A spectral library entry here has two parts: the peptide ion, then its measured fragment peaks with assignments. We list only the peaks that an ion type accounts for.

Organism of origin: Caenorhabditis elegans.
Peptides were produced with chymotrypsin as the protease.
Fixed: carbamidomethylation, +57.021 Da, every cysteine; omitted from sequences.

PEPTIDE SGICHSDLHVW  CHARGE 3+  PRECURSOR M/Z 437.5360
* 117.066 → 32 = a2
* 133.043 → 28 = C(cam) immonium
* 145.061 → 33 = b2
* 159.092 → 46 = W immonium
* 205.097 → 100 = y1
* 304.166 → 42 = y2
* 527.236 → 18 = y8^2
* 555.235 → 14 = b5
* 739.284 → 10 = b7-H2O
* 757.293 → 38 = b7
* 842.383 → 13 = a8
* 870.376 → 18 = b8
How sure: 0.99

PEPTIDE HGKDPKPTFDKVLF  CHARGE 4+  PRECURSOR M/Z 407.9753
* 166.087 → 56 = y1
* 195.088 → 40 = b2
* 279.171 → 8 = y2
* 301.151 → 15 = int GKD
* 323.183 → 14 = b3
* 341.183 → 6 = int KDP
* 343.198 → 15 = int DKV
* 420.200 → 47 = b4-H2O
* 438.210 → 100 = b4
* 456.282 → 8 = int DKVL
* 461.204 → 21 = int PTFD
* 490.268 → 6 = int FDKV
* 589.299 → 15 = int PTFDK
* 621.362 → 7 = y5
* 663.359 → 26 = b6
* 686.352 → 8 = int PKPTFD
* 688.367 → 8 = int PTFDKV
* 843.450 → 6 = b8-H2O
* 861.459 → 12 = b8
* 1008.528 → 6 = b9
* 1123.553 → 8 = b10
How sure: 0.99

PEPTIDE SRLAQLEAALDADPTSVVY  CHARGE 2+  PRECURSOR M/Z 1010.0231
* 268.130 → 14 = int PTS-H2O
* 281.150 → 4 = y2
* 284.125 → 2 = int ADP
* 286.140 → 3 = int PTS
* 300.155 → 3 = int ALD
* 302.098 → 3 = int DAD
* 371.193 → 3 = int QLE
* 385.209 → 5 = int LEAA
* 415.184 → 5 = int LDAD
* 428.258 → 2 = b4
* 470.766 → 5 = b9^2
* 484.278 → 2 = int PTSVV
* 556.321 → 3 = b5
* 584.821 → 2 = b11^2
* 669.408 → 4 = b6
* 770.452 → 3 = a7
* 798.449 → 14 = b7
* 869.486 → 11 = b8
* 912.529 → 7 = a9
* 940.521 → 18 = b9
* 1025.611 → 8 = a10
* 1053.606 → 10 = b10
* 1168.633 → 27 = b11
* 1239.671 → 14 = b12
* 1337.683 → 4 = b13-NH3
* 1354.697 → 100 = b13
* 1621.822 → 3 = b16-H2O
How sure: 0.99

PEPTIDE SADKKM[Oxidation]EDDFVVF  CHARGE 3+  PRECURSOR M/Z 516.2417
* 131.082 → 22 = a2
* 159.076 → 19 = b2
* 166.086 → 100 = y1
* 235.108 → 7 = int DF-CO
* 244.130 → 4 = int DK
* 247.145 → 2 = y2-H2O
* 263.103 → 4 = int DF
* 265.155 → 12 = y2
* 274.104 → 6 = b3
* 378.130 → 4 = int DDF
* 530.294 → 4 = b5
* 677.329 → 4 = b6
* 806.374 → 6 = b7
* 857.402 → 4 = b8-CH4SO
* 903.392 → 5 = b8-H2O
* 921.401 → 21 = b8
* 972.428 → 13 = b9-CH4SO
* 1018.420 → 10 = b9-H2O
* 1036.428 → 34 = b9
* 1119.496 → 15 = b10-CH4SO
* 1155.502 → 30 = a10
* 1165.489 → 5 = b10-H2O
* 1183.496 → 28 = b10
* 1218.565 → 9 = b11-CH4SO
* 1254.570 → 18 = a11
* 1282.565 → 8 = b11
How sure: 0.99